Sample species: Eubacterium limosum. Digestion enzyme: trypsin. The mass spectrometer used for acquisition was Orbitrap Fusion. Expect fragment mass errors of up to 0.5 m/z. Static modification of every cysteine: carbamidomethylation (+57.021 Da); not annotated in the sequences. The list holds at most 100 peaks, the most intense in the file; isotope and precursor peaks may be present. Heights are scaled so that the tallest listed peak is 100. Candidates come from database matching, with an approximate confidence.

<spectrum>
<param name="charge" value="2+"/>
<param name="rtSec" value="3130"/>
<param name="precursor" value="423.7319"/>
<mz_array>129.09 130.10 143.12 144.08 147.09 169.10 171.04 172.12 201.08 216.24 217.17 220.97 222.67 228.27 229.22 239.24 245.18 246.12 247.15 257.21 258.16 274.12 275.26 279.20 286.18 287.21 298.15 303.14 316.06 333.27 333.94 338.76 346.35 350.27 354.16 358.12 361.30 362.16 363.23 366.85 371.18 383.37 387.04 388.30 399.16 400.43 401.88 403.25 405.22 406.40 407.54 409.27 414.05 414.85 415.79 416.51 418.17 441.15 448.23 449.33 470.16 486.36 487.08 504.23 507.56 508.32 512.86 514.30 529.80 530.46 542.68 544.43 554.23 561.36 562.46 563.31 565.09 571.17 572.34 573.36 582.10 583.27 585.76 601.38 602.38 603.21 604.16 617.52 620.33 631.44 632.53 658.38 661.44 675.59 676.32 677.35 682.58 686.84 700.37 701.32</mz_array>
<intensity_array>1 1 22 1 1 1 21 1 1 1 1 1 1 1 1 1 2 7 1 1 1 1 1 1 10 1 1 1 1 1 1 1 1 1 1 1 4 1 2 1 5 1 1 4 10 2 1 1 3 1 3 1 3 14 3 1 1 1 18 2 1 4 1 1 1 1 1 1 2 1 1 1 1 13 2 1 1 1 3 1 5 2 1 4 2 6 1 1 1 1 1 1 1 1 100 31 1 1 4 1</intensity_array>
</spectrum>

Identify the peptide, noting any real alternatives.
* GIDISDVK	99%

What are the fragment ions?
y6+ (676.32), y6+ 13C (677.35), a2+ (143.12), b2+ (171.04), y4+ (448.23), precursor-H2O++ (414.85), y5+ (561.36), b4+ (399.16), b3+ (286.18), y2+ (246.12), a4+ (371.18), b7+ (700.37), y3+ (361.30), b6+ (601.38), b5+ (486.36), b6+ 13C (602.38), y5+ 13C (562.46), y4+ 13C (449.33), b7+ 13C (701.32), y3+ 13C (362.16)